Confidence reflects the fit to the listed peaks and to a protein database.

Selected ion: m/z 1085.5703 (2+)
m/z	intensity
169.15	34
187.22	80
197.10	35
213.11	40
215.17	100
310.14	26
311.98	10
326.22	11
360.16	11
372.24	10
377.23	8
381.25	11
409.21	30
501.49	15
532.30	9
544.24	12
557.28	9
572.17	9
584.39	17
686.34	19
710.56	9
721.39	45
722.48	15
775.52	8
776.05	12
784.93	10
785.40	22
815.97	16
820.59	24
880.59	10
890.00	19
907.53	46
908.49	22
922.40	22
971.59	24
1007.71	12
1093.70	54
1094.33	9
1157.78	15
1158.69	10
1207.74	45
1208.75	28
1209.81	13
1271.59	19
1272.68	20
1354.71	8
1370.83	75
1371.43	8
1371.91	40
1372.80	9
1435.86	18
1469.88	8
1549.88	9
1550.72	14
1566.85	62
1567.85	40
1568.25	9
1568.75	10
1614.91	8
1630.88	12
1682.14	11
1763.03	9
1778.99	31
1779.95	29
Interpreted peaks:
215.17	b2
187.22	a2
197.10	b2-H2O
310.14	b3-H2O
971.59	y8
785.40	y6
1271.59	y11
815.97	y14 2+
1157.78	y10
501.49	y4
1630.88	y14
1158.69	y10 13C
Putative peptide: TLLPDPVYNSVSVHM(ox)LVNR
Estimated confidence: very likely, 90%
Not ruled out: none found
PTMs: oxidation on M15; Elemental formula: C96H156N26O29S; Calculated monoisotopic mass: 2169.1252 Da; Error: +0.4 ppm; Backbone bonds with an ion: 7 of 18; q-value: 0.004; Species: Chlamydomonas reinhardtii; Observed mass: 2169.126 Da

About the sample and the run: This sample is of Chlamydomonas reinhardtii origin. Proteins were cut into peptides with trypsin. MS used: Orbitrap Fusion Lumos. MS2 resolution: low (0.5 m/z tolerance).